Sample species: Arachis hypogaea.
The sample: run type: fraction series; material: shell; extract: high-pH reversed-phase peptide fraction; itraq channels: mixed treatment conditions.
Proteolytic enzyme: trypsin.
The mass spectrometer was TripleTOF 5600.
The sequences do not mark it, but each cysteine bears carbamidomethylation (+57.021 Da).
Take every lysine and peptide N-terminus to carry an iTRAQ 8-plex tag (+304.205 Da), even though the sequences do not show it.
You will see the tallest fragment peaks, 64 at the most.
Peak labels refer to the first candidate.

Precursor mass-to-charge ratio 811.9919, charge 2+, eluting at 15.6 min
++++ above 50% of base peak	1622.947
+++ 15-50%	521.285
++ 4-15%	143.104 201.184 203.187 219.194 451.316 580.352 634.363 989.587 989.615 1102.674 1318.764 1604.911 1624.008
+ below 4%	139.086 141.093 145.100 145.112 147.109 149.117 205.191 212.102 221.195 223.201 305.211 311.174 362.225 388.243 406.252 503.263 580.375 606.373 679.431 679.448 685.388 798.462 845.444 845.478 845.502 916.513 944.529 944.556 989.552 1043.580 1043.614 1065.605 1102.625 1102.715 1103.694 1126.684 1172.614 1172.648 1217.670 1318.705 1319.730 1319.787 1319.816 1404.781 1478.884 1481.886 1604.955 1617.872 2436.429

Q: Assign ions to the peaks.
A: y1 +K 451.316; y2 +E 580.352; y3 +V 679.431; y6 +PNV 989.587; y7 +L 1102.674; b2 +TD 521.285; b3 +L 634.363; b5 +PN 845.478; b6 +V 944.529; b7 +V 1043.614; b8 +E 1172.648; a3 606.373; p 1622.947; intact tag 305.211

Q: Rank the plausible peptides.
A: TDLPNVVEK
Confidence: near certain
Not ruled out: none

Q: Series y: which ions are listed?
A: y1, y2, y3, y6 and y7.

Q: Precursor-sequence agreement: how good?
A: By calculation the m/z is 811.9823, which means an error of +11.8 ppm.

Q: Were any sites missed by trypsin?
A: No missed sites.

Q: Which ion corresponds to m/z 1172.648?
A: m/z 1172.648 = b8; the first 8 residues (TDLPNVVE), charge 1+.